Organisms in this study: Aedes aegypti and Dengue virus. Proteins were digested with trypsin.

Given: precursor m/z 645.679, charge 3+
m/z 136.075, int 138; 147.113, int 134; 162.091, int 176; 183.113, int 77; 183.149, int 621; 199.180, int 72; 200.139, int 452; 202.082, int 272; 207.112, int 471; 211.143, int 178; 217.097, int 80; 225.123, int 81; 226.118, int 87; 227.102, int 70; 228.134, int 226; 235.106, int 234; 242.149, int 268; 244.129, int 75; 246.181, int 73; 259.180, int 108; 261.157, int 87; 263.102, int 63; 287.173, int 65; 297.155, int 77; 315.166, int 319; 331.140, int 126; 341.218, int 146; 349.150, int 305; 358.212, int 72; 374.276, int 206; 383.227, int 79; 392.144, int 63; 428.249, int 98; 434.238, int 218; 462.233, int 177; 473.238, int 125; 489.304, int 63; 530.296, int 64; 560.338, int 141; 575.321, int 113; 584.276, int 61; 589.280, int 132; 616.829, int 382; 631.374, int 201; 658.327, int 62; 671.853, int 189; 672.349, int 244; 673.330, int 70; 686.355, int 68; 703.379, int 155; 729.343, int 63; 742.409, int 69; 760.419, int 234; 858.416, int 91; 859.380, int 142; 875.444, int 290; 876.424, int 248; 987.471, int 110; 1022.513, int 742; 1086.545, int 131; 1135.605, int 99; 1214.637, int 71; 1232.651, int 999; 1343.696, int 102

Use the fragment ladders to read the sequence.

For the precursor at m/z 645.679 in charge state 3+, the neutral mass is 1934.015 Da.

y ladder from the C-terminus, baseline water + proton = 19.018:
y1 147.113: +128.095 = K
y2 246.181: +99.068 = V
y3 374.276: +128.095 = K
y4 489.304: +115.028 = D
y5 560.338: +71.034 = A
y6 631.374: +71.036 = A
y7 760.419: +129.045 = E
y8 875.444: +115.025 = D
y9 1022.513: +147.069 = F
y10 1135.605: +113.092 = L/I
y11 1232.651: +97.046 = P
Difference between MH+ and the last y ion: 702.37 = a gap, left open

b-ion ladder, read starting at the N-terminus, from a single proton (1.007):
b2 235.106: +234.099 = a gap that could be A + Y, or F + S, or H + P
b3 349.150: +114.044 = N
b4 462.233: +113.083 = L/I
b5 575.321: +113.088 = L/I
b6 703.379: +128.058 = Q

Reading, N- to C-terminus: <gap 234.099>NLLQPLFDEAADKVK (unresolved stretches are given as masses). Leu and Ile weigh the same, so both are written L.

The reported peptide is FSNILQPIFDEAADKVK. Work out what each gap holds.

234.099 = FS (calculated 234.100)
The peptide's calculated mass is 1934.015 Da.

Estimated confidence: 0.99
Peaks accounted for:
147.113  y1
183.149  int(PI-CO)
200.139  int(NI-CO)
202.082  int(SN)
207.112  a2
211.143  int(PI)
217.097  b2-H2O
226.118  int(QP)
228.134  int(NI)
235.106  b2
242.149  int(LQ)
244.129  int(DK)
246.181  y2
261.157  int(IF)
263.102  int(FD)
297.155  int(SNI-H2O)
315.166  int(SNI)
331.140  b3-H2O
341.218  int(NIL)
349.150  b3
358.212  int(PIF)
374.276  y3
392.144  int(FDE)
428.249  int(SNIL)
434.238  a4
462.233  b4
473.238  int(PIFD)
489.304  y4
560.338  y5
575.321  b5
616.829  y11(2+)
631.374  y6
671.853  y12-H2O(2+)
672.349  y12-NH3(2+)
686.355  b6-NH3
703.379  b6
742.409  y7-H2O
760.419  y7
858.416  y8-NH3
875.444  y8
1022.513  y9
1135.605  y10
1214.637  y11-H2O
1232.651  y11